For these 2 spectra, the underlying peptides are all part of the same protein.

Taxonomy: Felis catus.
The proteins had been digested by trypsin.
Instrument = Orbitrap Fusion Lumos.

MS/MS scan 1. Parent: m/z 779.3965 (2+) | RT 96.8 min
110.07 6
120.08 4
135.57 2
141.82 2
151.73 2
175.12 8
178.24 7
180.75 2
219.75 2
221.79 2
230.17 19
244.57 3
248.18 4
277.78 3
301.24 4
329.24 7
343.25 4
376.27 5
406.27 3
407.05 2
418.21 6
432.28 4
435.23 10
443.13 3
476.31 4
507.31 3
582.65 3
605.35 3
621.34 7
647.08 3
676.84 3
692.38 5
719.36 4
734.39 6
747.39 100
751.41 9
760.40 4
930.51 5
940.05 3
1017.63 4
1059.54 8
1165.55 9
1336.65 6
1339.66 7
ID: (+229.16)-VFEEM(+15.99)IEPYR
Estimated probability: 0.99
Fragment matches:
175.12,y1
435.23,y3
329.24,b1
476.31,b2
605.35,b3
734.39,b4
418.21,y3-NH3
760.40,y6-CH4SO
1165.55,y9-CH4SO
930.51,b6-CH4SO
301.24,a1
747.39,precursor-CH4SO++
120.08,imm. F
230.17,intact tag

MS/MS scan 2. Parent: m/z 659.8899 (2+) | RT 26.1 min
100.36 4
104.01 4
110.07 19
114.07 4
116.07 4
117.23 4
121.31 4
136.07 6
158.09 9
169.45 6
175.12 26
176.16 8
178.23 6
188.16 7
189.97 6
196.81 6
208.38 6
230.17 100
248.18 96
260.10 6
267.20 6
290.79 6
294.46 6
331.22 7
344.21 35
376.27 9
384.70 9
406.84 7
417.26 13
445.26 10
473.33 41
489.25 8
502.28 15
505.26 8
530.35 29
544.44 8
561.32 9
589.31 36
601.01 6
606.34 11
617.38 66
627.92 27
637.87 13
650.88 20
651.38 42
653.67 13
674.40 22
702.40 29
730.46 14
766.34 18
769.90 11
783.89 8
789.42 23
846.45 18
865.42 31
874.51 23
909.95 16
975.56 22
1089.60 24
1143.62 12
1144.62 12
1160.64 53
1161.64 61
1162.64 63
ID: (+229.16)-NTGSISGPK(+229.16)
Estimated probability: 0.99
Fragment matches:
376.27,y1
473.33,y2
530.35,y3
617.38,y4
730.46,y5
874.51,y7
975.56,y8
344.21,b1
445.26,b2
502.28,b3
589.31,b4
702.40,b5
789.42,b6
846.45,b7
417.26,a2
561.32,a4
674.40,a5
650.88,precursor-H2O++
651.38,precursor-NH3++
230.17,intact tag

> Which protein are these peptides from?
Solute carrier family 12 member 1 (SLC12A1, A0ABI7XXG8).

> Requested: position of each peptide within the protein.
NTGSISGPK (117-125), VFEEMIEPYR (1023-1032).

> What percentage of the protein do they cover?
2% of the sequence (19 out of 1132 residues).